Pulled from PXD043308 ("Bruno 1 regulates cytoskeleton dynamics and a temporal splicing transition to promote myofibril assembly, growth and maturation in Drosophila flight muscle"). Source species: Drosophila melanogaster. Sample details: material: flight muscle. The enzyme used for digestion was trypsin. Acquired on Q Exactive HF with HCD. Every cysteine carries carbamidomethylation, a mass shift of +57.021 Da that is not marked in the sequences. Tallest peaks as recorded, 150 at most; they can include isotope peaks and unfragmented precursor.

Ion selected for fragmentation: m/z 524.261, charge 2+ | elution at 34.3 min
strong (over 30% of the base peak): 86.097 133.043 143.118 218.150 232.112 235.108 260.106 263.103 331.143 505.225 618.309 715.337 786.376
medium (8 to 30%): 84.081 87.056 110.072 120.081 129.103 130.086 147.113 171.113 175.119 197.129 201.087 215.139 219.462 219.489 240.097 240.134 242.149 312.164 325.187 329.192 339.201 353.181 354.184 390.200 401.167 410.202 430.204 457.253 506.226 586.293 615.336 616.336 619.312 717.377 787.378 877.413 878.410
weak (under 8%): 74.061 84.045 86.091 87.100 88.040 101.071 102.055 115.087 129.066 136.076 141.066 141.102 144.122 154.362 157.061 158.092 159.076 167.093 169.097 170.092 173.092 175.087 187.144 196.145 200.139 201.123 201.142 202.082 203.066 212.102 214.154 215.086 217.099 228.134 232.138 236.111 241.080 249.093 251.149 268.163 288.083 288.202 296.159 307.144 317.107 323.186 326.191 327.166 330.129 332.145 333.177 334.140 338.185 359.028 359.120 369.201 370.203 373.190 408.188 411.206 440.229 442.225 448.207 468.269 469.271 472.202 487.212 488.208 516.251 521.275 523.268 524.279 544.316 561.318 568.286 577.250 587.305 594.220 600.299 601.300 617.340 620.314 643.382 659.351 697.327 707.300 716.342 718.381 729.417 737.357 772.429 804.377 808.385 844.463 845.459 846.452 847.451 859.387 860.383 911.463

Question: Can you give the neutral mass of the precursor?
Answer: 1046.507 Da, i.e. (m/z − 1.00728) × 2.

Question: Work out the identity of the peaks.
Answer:
m/z 84.08: imm. K-NH3
m/z 86.10: imm. L/I
m/z 87.10: imm. L/I isotope
m/z 88.04: imm. D
m/z 129.10: y(1)-H2O
m/z 130.09: y(1)-NH3
m/z 133.04: imm. C(cam)
m/z 143.12: a(2)
m/z 144.12: a(2) isotope
m/z 147.11: y(1)
m/z 171.11: b(2)
m/z 200.14: y(2)-H2O
m/z 201.12: y(2)-NH3
m/z 218.15: y(2)
m/z 288.08: N[Deamidated]GD internal
m/z 331.14: b(3)
m/z 332.15: b(3) isotope
m/z 333.18: y(3)
m/z 359.12: N[Deamidated]GDA internal
m/z 373.19: CVI internal
m/z 390.20: y(4)
m/z 401.17: IN[Deamidated]GD internal
m/z 487.21: y(5)-H2O
m/z 505.23: y(5)
m/z 506.23: y(5) isotope
m/z 600.30: y(6)-H2O
m/z 601.30: y(6)-H2O isotope
m/z 618.31: y(6)
m/z 619.31: y(6) isotope
m/z 620.31: y(6) 2nd isotope
m/z 697.33: b(7)-H2O
m/z 715.34: b(7)
m/z 716.34: b(7) isotope
m/z 717.38: y(7)
m/z 718.38: y(7) isotope
m/z 860.38: y(8)-NH3
m/z 877.41: y(8)
m/z 878.41: y(8) isotope

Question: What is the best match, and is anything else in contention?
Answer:
1. AVCVIN[Deamidated]GDAK [0.99]